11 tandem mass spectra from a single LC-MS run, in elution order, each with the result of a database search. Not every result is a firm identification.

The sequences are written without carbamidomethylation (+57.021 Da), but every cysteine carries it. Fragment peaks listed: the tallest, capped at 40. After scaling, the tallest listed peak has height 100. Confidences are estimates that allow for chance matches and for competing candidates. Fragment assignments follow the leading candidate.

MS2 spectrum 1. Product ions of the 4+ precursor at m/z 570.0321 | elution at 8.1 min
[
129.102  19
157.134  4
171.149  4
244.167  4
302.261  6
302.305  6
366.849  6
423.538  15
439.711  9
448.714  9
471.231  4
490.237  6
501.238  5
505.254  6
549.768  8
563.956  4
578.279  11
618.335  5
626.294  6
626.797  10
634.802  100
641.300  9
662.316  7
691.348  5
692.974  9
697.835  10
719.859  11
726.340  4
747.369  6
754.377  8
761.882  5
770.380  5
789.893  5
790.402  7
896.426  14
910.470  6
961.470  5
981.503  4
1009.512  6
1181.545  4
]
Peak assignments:
501.238  y10++
549.768  y11++ +P
366.849  y11+++
578.279  y12++ +G
634.802  y13++ +P(ox)
423.538  y13+++
691.348  y14++ +L
719.859  y15++ +G
770.380  y16++ +T
471.231  b5
641.300  b7 +P(ox)G
896.426  b10 +PTG
448.714  b10++
1009.512  b11 +L
505.254  b11++
626.294  y13-NH3++
439.711  b10-H2O++
Top candidate: GARGEP(ox)GPTGLP(ox)GPP(ox)GERGGP(ox)GSR
Conf.: 35%
Close rivals: something else 65%

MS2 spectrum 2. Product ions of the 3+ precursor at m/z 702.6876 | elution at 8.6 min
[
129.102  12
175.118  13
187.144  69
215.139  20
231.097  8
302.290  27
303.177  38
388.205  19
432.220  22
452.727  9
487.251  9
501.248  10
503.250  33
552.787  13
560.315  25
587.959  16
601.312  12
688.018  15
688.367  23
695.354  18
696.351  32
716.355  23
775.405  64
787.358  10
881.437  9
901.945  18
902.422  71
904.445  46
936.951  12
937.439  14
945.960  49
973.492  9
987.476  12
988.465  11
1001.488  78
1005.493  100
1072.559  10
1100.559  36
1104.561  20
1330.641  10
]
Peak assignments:
175.118  y1 +R
303.177  y2 +Q
432.220  y3 +E
560.315  y4 +K
688.367  y5 +Q
775.405  y6 +S
388.205  y6++
904.445  y7 +E
452.727  y7++
1005.493  y8 +T
503.250  y8++
1104.561  y9 +V
552.787  y9++
695.354  y12++ +GEV
881.437  y15++ +TRN(deam)
587.959  y15+++
945.960  y16++ +E
215.139  b2 +TI
716.355  b6
902.422  b8 +GE
1001.488  b9 +V
501.248  b9++
1100.559  b10 +V
601.312  b11++ +T
1330.641  b12 +E
901.945  b16++
987.476  y8-H2O
988.465  y8-NH3
936.951  y16-H2O++
937.439  y16-NH3++
187.144  a2
973.492  a9
1072.559  a10
696.351  prec-H2O+++
231.097  internal-ET
Top candidate: TIETRN(deam)GEVVTESQKEQR via the M+1 peak
Conf.: 90%
Matched intensity: 93%
Protein's organism: Homo sapiens
Residues whose order the peaks leave open: T1-I2, T4-N6, G7-E8

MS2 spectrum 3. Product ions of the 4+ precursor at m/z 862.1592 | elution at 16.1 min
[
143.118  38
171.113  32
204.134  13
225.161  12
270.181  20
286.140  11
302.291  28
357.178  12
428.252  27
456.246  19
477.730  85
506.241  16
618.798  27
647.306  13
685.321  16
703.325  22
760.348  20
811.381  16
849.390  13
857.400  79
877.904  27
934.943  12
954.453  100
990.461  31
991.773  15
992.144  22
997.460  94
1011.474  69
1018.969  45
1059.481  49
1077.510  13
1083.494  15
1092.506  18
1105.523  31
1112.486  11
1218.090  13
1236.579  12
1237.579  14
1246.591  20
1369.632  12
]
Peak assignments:
204.134  y2 +GK
703.325  y7
760.348  y8 +G
857.400  y9 +P
954.453  y10 +P
477.730  y10++
1011.474  y11 +G
506.241  y11++
1236.579  y13 +PQ
618.798  y13++
647.306  y14++ +G
811.381  y18++
997.460  y33+++
1059.481  y35+++ +GE
1092.506  y36+++ +V
171.113  b2 +GL
270.181  b3 +V
456.246  b5 +GE
1105.523  b25++
1246.591  b28++ +PQG
685.321  y7-H2O
1237.579  b28-H2O++
143.118  a2
428.252  a5
286.140  internal-VGE
Top candidate: GLVGEP(ox)GPAGSKGESGNKGEP(ox)GSAGPQGPPGPSGEEGK
Conf.: 30%
Close rivals: something else 70%

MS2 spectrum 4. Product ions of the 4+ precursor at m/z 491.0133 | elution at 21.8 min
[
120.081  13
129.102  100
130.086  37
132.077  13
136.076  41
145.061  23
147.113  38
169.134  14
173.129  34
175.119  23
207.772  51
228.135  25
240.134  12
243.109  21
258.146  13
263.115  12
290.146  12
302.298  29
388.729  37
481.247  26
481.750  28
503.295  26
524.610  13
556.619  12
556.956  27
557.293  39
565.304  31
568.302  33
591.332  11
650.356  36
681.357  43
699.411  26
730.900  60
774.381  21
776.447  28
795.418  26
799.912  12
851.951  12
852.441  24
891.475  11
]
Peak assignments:
147.113  y1 +K
591.332  y5
776.447  y7 +GK
388.729  y7++
891.475  y8 +D
681.357  y11++ +QRW
730.900  y12++ +V
851.951  y14++ +NQ
568.302  y14+++
145.061  b2 +GS
258.146  b3 +L
129.102  y1-H2O
130.086  y1-NH3
240.134  b3-H2O
Top candidate: GSLNQVQRWDGKETTIK via the M+1 peak
Conf.: 98%
Matched intensity: 42%
Protein's organism: Homo sapiens
Residues whose order the peaks leave open: G1-S2, N4-Q5, Q7-W9, G11-K12, E13-I16

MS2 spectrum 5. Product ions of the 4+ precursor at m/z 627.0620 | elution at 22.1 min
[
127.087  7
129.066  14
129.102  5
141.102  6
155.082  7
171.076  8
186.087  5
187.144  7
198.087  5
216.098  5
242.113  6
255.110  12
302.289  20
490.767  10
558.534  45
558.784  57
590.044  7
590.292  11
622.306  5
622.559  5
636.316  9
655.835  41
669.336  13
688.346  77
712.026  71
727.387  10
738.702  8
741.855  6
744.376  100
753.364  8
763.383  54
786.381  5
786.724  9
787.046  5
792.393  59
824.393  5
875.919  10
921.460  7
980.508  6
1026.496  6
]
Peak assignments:
727.387  y7
1026.496  y10 +P(ox)GE
655.835  y13++ +AGR
741.855  y15++ +GD
875.919  y18++ +GPN
636.316  y19+++ +R
669.336  y20+++ +V
688.346  y21+++ +G
712.026  y22+++ +A
744.376  y23+++ +P
763.383  y24+++ +G
792.393  y25+++ +S
129.066  b2 +GA
216.098  b3 +S
198.087  b3-H2O
255.110  b4-H2O
622.306  prec-NH3++++
127.087  internal-GP-CO
155.082  internal-GP
171.076  internal-P(ox)G
242.113  internal-SGP
622.559  prec-NH3++++ 13C
Top candidate: GASGPAGVRGPNGDAGRP(ox)GEPGLMGPR via the M+2 peak
Conf.: 85%
Close rivals: GASGPAGVRGPNGDAGRPGEP(ox)GLMGPR via the M+2 peak 5%
Matched intensity: 70%
Protein's organism: Homo sapiens
Residues whose order the peaks leave open: G1-A2, G10-N12, G13-D14, A15-R17, P18-E20, P21-R27

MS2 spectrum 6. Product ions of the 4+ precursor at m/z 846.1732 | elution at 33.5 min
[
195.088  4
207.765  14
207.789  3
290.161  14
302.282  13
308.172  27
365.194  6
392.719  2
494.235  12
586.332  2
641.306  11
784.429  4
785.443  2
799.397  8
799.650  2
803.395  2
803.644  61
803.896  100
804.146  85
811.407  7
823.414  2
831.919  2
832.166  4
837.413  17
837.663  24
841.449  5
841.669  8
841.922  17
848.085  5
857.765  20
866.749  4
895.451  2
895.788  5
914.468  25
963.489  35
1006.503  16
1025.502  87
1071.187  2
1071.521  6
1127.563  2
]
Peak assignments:
586.332  y6
784.429  y8 +PT
392.719  y8++
841.449  y9 +G
1127.563  y13
857.765  y28+++
895.451  y29+++ +L
914.468  y30+++ +G
963.489  y31+++ +F
1006.503  y32+++ +E
1025.502  y33+++ +G
1071.187  y34+++ +H
803.644  y34++++
831.919  y35++++ +L
308.172  b3 +GLH
365.194  b4 +G
494.235  b5 +E
641.306  b6 +F
811.407  b8 +GL
823.414  b17++
866.749  b28+++
290.161  b3-H2O
841.669  prec-H2O++++
841.922  prec-NH3++++
195.088  internal-HG
803.896  y34++++ 13C
804.146  y34++++ 13C2
832.166  y35++++ 13C
895.788  y29+++ 13C
1071.521  y34+++ 13C
Top candidate: GLHGEFGLP(ox)GPAGPRGERGPP(ox)GESGAAGPTGPIGSR
Conf.: 30%
Close rivals: something else 70%

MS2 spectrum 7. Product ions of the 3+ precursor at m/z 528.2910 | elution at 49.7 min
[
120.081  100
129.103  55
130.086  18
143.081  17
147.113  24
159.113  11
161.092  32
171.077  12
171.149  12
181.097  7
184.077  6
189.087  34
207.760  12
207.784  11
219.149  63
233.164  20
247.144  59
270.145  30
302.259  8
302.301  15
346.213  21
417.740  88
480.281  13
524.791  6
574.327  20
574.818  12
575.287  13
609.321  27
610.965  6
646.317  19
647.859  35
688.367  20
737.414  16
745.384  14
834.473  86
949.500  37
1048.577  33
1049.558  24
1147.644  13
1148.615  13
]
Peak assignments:
147.113  y1 +K
480.281  y4 +SFV
609.321  y5 +E
737.414  y6 +K
834.473  y7 +P
417.740  y7++
949.500  y8 +D
1048.577  y9 +V
524.791  y9++
1147.644  y10 +V
574.327  y10++
647.859  y11++ +F
189.087  b2 +TS
129.103  y1-H2O
130.086  y1-NH3
171.077  b2-H2O
270.145  b3-H2O
161.092  a2
219.149  internal-VF-CO
247.144  internal-VF
346.213  internal-VFV
688.367  internal-PKESFV
120.081  imm(F)
Top candidate: TSVFVVDPKESFVK via the M+1 peak
Conf.: 99%
Matched intensity: 79%
Protein's organism: Homo sapiens
Residues whose order the peaks leave open: T1-S2, S11-V13

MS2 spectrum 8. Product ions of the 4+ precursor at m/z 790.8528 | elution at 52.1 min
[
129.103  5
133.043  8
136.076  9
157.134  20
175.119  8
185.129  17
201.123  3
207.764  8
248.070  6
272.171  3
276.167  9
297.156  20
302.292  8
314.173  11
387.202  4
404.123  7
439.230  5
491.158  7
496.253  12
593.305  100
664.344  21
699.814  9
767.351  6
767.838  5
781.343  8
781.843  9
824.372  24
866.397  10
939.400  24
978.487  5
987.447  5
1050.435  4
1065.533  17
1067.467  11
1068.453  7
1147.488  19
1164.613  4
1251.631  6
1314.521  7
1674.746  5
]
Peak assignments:
175.119  y1 +R
276.167  y2 +T
439.230  y3 +Y
496.253  y4 +G
593.305  y5 +P
297.156  y5++
664.344  y6 +A
824.372  y7 +C
939.400  y8 +D
1067.467  y9 +Q
1314.521  y11 +SC
185.129  b2 +AL
314.173  b3 +E
1147.488  b9
699.814  b12++ +PPG
781.343  b13++ +Y
866.397  b15++ +IG
1050.435  y9-NH3
157.134  a2
201.123  internal-LS
248.070  internal-SC
404.123  internal-CQD
491.158  internal-SCQD
133.043  imm(C(cam))
136.076  imm(Y)
781.843  b13++ 13C
Top candidate: ALEVEECRCPPGYIGLSCQDCAPGYTR via the M+2 peak
Conf.: 99%
Matched intensity: 81%
Protein's organism: Homo sapiens
Residues whose order the peaks leave open: A1-L2, V4-C9, P10-G12, I14-G15, S17-C18

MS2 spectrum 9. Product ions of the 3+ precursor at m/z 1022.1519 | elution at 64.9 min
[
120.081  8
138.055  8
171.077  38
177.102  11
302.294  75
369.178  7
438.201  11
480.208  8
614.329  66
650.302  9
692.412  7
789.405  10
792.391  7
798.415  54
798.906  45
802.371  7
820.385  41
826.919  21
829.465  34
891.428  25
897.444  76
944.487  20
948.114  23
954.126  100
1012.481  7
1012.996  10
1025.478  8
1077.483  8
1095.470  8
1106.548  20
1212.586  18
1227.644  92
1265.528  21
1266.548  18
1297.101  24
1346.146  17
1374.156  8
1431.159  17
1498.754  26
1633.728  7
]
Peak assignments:
692.412  y6
829.465  y7 +H
944.487  y8 +D
1227.644  y11 +PSV
614.329  y11++
1498.754  y14 +P(ox)GT
798.415  y15++ +P
826.919  y16++ +G
1297.101  y26++
1374.156  y28++ +GP
954.126  y29+++ +P(ox)
789.405  y15-H2O++
1012.481  y20-NH3++
177.102  a2
369.178  internal-PP(ox)GT
480.208  internal-PP(ox)GPD
120.081  imm(F)
Top candidate: GFP(ox)GPP(ox)GPDGLP(ox)GSMGPP(ox)GTPSVDHGFLVTR
Conf.: 15%
Close rivals: GFP(ox)GPP(ox)GP(ox)DGLPGSMGPP(ox)GTPSVDHGFLVTR 15%; something else 70%

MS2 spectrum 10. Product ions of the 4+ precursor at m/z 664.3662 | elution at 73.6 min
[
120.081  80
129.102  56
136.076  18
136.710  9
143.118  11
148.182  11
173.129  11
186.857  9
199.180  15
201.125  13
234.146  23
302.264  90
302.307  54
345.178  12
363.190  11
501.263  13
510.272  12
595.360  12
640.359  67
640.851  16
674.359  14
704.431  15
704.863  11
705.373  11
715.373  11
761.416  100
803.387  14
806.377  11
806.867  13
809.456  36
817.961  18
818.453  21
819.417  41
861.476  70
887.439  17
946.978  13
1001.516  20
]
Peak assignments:
234.146  y2 +SK
363.190  y3 +E
640.359  y12++
704.863  y13++ +E
761.416  y14++ +L
817.961  y15++ +L
861.476  y16++ +S
819.417  b7
510.272  b9++ +LS
129.102  y1-H2O
345.178  y3-H2O
809.456  y15-NH3++
1001.516  b9-H2O
501.263  b9-H2O++
173.129  internal-LS-CO
201.125  internal-LS
120.081  imm(F)
Top candidate: LRM(ox)PTFGLSLLEPRPAAPEVVESK via the M+1 peak
Conf.: 60%
Close rivals: LRMP(ox)TFGLSLLEPRPAAPEVVESK via the M+1 peak 25%
Protein's organism: Homo sapiens

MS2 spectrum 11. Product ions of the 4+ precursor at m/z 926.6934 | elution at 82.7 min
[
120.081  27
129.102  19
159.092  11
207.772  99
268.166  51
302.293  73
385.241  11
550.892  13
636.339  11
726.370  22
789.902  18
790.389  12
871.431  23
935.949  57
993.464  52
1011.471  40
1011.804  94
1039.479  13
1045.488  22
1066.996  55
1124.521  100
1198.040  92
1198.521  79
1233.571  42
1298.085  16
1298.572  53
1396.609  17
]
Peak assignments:
789.902  y12++
871.431  y13++ +Y
935.949  y14++ +E
993.464  y15++ +D
1066.996  y16++ +F
1124.521  y17++ +D
1198.040  y18++ +F
1233.571  y19++ +A
1298.085  y20++ +E
1011.471  y25+++
385.241  b4
268.166  b3-H2O
120.081  imm(F)
1011.804  y25+++ 13C
Top candidate: VSVVANTPSGPVEAFDFDEYQPEMLEKFRNMR via the M+1 peak
Conf.: 65%
Close rivals: VSVVAN(deam)TPSGPVEAFDFDEYQPEMLEKFRNMR 25%
Protein's organism: Homo sapiens

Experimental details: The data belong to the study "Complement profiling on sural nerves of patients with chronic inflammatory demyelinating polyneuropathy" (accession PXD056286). Taxonomy: Homo sapiens. Sample details: material: sural nerve. Proteolysis was carried out with trypsin. Instrument: Q Exactive HF; fragmentation: HCD.